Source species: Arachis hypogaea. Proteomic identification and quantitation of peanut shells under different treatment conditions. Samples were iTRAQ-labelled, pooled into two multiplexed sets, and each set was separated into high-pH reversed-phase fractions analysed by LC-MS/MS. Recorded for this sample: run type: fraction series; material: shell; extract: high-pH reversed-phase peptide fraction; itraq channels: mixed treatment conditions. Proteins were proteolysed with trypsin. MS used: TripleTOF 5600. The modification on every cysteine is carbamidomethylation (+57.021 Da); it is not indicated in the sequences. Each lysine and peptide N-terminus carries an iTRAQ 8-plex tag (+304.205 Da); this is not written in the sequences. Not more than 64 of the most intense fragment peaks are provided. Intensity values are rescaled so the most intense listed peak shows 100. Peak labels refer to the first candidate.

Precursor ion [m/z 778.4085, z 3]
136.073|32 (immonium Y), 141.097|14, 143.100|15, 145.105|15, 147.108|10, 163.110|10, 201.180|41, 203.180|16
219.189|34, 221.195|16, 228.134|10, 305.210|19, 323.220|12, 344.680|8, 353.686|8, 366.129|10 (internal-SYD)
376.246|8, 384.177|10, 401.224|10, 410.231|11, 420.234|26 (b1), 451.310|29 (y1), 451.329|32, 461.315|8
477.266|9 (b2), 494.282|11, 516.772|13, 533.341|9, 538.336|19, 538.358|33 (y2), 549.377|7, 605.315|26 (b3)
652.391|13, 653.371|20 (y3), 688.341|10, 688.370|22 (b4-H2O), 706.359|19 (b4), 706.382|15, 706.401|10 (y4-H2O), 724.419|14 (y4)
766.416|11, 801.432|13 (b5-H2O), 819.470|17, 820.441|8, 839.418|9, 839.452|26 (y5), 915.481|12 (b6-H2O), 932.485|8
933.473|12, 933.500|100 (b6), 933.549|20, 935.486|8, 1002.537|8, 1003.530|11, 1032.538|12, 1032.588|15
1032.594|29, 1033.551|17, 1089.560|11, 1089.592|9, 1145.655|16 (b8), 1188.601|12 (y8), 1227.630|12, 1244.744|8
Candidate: N(deam)GQTLNVLVSYDAN(deam)SK, 0.98
Modifications: deamidation on N1 and deamidation on N14 | Formula: C87[13C]14H165N25[15N]2O35 | Calculated mass: 2332.2372 Da | Precursor mass error: -14.3 ppm | Explained intensity: 40% | Cleavages seen: 11 of 15 | Residues the ladder does not order: L5-N6, V7-L8, V9-Y11